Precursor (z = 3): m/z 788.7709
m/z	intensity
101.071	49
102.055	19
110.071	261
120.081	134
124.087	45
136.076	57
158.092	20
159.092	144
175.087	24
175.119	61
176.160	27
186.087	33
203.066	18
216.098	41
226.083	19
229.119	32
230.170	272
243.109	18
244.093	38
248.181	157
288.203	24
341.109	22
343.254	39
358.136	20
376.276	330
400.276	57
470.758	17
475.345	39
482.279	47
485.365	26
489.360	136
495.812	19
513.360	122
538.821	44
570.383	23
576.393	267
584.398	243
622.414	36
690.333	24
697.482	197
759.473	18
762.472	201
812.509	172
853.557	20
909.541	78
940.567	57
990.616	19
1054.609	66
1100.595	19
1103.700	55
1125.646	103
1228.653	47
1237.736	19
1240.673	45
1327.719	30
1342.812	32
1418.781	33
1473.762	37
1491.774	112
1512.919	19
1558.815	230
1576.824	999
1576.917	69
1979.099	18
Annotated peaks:
y1: 376.28
y2: 489.36
y3: 576.39
y4: 762.47
y5: 909.54
b1: 343.25
b2: 400.28
b3: 513.36
b4: 584.40
b5: 697.48
b6: 812.51
b7: 940.57
b8: 1054.61
b9: 1125.65
b10: 1240.67
a3: 485.37
int NA-CO: 158.09
int NA: 186.09
int DS: 203.07
int SQ: 216.10
int LD: 229.12
int QN: 243.11
int DQ: 244.09
int DQN: 358.14
immonium Q: 101.07
immonium F: 120.08
immonium W: 159.09
tag ion: 230.17
Likeliest peptide: (+229.16)-LGLALDQNADSQFWSLK(+229.16) [0.99]
Monoisotopic mass: 2363.2891 Da | Intensity explained: 52% | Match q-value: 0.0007 | From protein: Beta/gamma crystallin domain-containing protein 1 (CRYBG1, Q9Y4K1) | Residues: 2066-2082 | Measured neutral mass: 2363.291 Da | Residues the ladder does not order: S11-Q12

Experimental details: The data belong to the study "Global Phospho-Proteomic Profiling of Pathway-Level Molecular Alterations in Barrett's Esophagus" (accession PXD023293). Species sampled: Homo sapiens. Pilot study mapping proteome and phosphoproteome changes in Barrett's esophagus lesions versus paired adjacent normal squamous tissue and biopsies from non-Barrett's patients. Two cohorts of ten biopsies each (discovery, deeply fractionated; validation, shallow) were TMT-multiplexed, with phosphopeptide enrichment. Conditions of this sample: material: esophageal biopsy; multiplexed: Barrett's esophagus, paired adjacent normal and non-Barrett's control biopsies. Enzymatic digestion was performed using trypsin. These spectra were measured on Q Exactive HF-X. Note that fragments of known charge are reported as if singly charged.